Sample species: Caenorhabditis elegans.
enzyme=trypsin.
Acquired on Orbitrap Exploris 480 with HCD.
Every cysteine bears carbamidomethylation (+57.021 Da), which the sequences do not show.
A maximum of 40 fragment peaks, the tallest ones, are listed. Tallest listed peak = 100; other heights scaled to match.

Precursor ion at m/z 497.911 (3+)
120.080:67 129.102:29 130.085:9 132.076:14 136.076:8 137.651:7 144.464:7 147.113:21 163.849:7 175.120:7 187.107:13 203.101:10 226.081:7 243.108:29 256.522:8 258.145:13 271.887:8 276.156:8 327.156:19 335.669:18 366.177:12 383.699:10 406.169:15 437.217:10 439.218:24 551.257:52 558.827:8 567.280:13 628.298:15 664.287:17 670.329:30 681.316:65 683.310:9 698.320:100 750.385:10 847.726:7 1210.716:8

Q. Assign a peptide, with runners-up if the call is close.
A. DLHANFINQYEK
P(correct): 0.99
Close rivals: none in contention

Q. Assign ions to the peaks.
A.
120.080,Imm-F
129.102,y1-18
130.085,y1-17
136.076,Imm-Y
147.113,y1
243.108,internal NQ
258.145,y2-18
276.156,y2
366.177,b3
406.169,internal NQY
437.217,b4
439.218,y3
551.257,b5
567.280,y4
664.287,y5-17
670.329,a6
681.316,y5
698.320,b6

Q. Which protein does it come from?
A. Probable geranylgeranyl transferase type-2 subunit beta (ggtb-1, P41992), residues 27 to 38.

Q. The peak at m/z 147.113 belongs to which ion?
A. At m/z 147.113: y1, corresponding to the last residue (K), charge 1+.